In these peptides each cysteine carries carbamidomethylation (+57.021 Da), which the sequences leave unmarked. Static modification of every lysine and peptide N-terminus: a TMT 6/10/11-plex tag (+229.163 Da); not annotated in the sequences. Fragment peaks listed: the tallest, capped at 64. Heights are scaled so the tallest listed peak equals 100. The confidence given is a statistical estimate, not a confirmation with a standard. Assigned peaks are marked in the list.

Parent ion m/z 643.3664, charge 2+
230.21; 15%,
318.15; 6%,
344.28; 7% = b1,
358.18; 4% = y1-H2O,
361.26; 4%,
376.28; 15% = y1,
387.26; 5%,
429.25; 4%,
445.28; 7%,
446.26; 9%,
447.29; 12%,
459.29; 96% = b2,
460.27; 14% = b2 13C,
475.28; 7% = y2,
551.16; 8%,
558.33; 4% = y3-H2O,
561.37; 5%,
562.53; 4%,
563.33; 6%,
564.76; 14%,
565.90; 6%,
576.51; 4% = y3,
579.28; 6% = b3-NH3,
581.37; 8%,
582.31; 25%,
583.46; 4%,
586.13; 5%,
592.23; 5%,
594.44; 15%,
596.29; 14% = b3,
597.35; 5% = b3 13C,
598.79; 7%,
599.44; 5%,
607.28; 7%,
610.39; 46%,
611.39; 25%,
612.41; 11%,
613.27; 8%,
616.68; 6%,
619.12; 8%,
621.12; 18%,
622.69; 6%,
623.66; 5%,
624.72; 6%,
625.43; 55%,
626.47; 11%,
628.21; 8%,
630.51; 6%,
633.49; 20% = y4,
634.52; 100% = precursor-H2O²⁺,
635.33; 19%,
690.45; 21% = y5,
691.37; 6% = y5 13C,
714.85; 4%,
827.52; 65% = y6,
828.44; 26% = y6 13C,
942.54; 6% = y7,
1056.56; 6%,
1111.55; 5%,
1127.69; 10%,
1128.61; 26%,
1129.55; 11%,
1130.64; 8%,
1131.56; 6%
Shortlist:
- NDHGGTVK (almost certain)
Modified residues: only the fixed ones
Chemical formula: C49[13C]8H94N14[15N]2O17
Error: -0.7 ppm
Intensity explained: 46%
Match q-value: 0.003
Order not fixed by the main ion series: none

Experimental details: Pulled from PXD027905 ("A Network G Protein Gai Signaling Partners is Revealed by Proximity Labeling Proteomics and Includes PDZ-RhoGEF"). Sample source (organism): Homo sapiens. The peptides come from proteins digested with trypsin. Recorded with CID fragmentation (instrument: Orbitrap Fusion). Fragment masses are of low resolution, good to about 0.5 m/z.